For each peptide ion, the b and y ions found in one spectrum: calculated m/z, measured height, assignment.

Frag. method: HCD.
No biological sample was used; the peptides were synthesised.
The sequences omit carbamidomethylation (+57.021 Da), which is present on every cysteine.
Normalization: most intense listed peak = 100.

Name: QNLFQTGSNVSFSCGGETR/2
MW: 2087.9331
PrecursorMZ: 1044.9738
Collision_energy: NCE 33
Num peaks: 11
175.1190 43 y1
243.1088 59 b2
356.1928 56 b3
766.3148 44 y7
913.3832 33 y8
1000.4153 89 y9
1213.5266 31 y11
1300.5586 30 y12
1357.5801 92 y13
1458.6278 100 y14
1586.6864 47 y15

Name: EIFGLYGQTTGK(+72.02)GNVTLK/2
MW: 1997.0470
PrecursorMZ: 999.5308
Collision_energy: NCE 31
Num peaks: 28
147.1128 46 y1
243.1339 99 b2
260.1969 16 y2
361.2445 54 y3
390.2024 14 b3
447.2238 100 b4
460.3130 42 y4
560.3079 52 b5
574.3559 13 y5
609.8381 3 y11²⁺
631.3774 62 y6
719.8804 6 y13²⁺
723.3712 24 b6
769.8779 4 b14²⁺
780.3926 19 b7
831.4935 18 y7
869.9360 12 b16²⁺
888.5149 58 y8
989.5626 44 y9
1090.6102 47 y10
1167.5681 8 b11
1218.6688 12 y11
1275.6903 98 y12
1367.6842 3 b12
1438.7537 99 y13
1538.7485 1 b14
1551.8376 8 y14
1608.8591 5 y15

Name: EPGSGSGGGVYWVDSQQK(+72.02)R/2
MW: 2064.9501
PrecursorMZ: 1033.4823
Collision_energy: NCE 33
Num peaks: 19
175.1190 24 y1
375.2350 15 y2
428.1776 4 b5
503.2936 18 y3
631.3522 11 y4
718.3842 89 y5
785.3424 5 b10
833.4112 80 y6
932.4796 63 y7
968.9610 5 y18²⁺
1118.5588 96 y8
1281.6222 100 y9
1380.6907 14 y10
1437.7122 20 y11
1494.7335 19 y12
1551.7550 30 y13
1638.7871 11 y14
1695.8085 11 y15
1839.8621 5 y17

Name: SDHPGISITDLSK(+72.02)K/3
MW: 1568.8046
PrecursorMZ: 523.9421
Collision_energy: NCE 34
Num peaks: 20
147.1128 27 y1
274.1761 3 y4²⁺
340.1252 57 b3
347.2289 51 y2
347.6614 6 b7²⁺
382.2134 6 y6²⁺
434.2609 94 y3
437.1779 5 b4
454.7273 7 b9²⁺
494.1994 20 b5
512.2407 4 b10²⁺
547.3450 74 y4
607.2834 47 b6
662.3719 93 y5
694.3155 82 b7
763.4196 100 y6
807.3995 15 b8
876.5037 3 y7
963.5357 5 y8
1023.4742 15 b10

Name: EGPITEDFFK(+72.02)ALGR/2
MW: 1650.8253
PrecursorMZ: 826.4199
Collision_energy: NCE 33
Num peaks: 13
175.1190 100 y1
187.0713 37 b2
232.1404 70 y2
284.1241 38 b3
345.2245 34 y3
397.2082 9 b4
416.2616 71 y4
616.3777 31 y5
763.4461 46 y6
910.5145 60 y7
1025.5415 71 y8
1154.5841 76 y9
1255.6317 99 y10

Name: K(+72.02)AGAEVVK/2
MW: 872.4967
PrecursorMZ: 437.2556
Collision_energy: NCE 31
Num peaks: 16
147.1128 40 y1
246.1812 26 y2
265.1345 1 b5²⁺
272.1605 24 b2
273.1683 3 y5²⁺
314.6687 1 b6²⁺
329.1819 13 b3
345.2496 10 y3
400.2191 9 b4
474.2922 4 y4
529.2617 12 b5
545.3293 5 y5
602.3508 100 y6
628.3301 12 b6
673.3879 70 y7
727.3985 2 b7

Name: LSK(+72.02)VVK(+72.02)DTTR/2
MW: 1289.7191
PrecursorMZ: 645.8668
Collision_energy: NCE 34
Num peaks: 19
175.1190 20 y1
201.1234 5 b2
276.1666 3 y2
300.1918 10 b5²⁺
346.6823 1 y5²⁺
377.2143 17 y3
396.2165 2 y6²⁺
401.2395 16 b3
445.7507 1 y7²⁺
492.2412 20 y4
500.3079 6 b4
545.8088 6 y8²⁺
589.3248 1 y9²⁺
599.3763 1 b5
692.3574 45 y5
791.4258 100 y6
890.4942 86 y7
1090.6102 20 y8
1177.6423 15 y9

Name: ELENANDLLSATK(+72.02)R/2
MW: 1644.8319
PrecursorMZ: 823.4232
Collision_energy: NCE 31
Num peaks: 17
175.1190 75 y1
243.1339 68 b2
372.1765 18 b3
375.2350 6 y2
476.2827 25 y3
547.3198 34 y4
557.2566 6 b5
634.3519 100 y5
637.8386 4 y11²⁺
736.3674 3 b13²⁺
747.4359 51 y6
860.5200 27 y7
899.4105 1 b8
975.5469 44 y8
1089.5898 56 y9
1160.6270 21 y10
1274.6699 33 y11

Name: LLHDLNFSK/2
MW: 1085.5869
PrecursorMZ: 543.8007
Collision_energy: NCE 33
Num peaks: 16
147.1128 22 y1
227.1754 7 b2
234.1448 17 y2
364.2343 14 b3
381.2133 6 y3
430.7167 100 y7²⁺
479.2613 5 b4
487.2587 16 y8²⁺
495.2562 8 y4
592.3453 3 b5
608.3402 18 y5
706.3882 5 b6
723.3672 35 y6
853.4567 5 b7
860.4261 34 y7
973.5101 5 y8

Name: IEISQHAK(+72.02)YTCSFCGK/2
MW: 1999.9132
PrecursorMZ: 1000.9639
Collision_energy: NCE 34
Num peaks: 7
147.1128 42 y1
204.1343 57 y2
243.1339 100 b2
356.2180 20 b3
779.4046 37 b7
979.5207 41 b8
1142.5841 32 b9

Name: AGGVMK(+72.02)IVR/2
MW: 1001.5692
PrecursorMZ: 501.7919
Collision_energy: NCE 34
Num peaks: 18
129.0659 9 b2
175.1190 34 y1
186.0873 18 b3
274.1874 11 y2
285.1557 10 b4
294.1974 1 y4²⁺
359.7177 10 y5²⁺
365.2018 1 b7²⁺
387.2714 29 y3
409.2519 1 y6²⁺
466.2733 1 y8²⁺
587.3875 40 y4
616.3123 2 b6
718.4280 100 y5
729.3964 3 b7
817.4964 11 y6
874.5179 16 y7
931.5394 16 y8

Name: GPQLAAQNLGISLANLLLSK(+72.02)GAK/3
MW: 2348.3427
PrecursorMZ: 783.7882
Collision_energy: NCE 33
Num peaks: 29
147.1128 14 y1
155.0815 6 b2
218.1499 6 y2
275.1714 38 y3
283.1401 25 b3
396.2242 20 b4
467.2613 37 b5
475.2875 33 y4
508.3109 2 y9²⁺
538.2984 21 b6
562.3195 83 y5
666.3569 23 b7
675.4036 92 y6
780.3999 20 b8
788.4876 100 y7
893.4839 17 b9
901.5717 27 y8
950.5054 35 b10
1015.6146 60 y9
1063.5895 13 b11
1086.6517 49 y10
1150.6215 13 b12
1199.7358 12 y11
1263.7056 2 b13
1286.7678 26 y12
1334.7427 2 b14
1399.8519 2 y13
1448.7856 3 b15
1456.8734 7 y14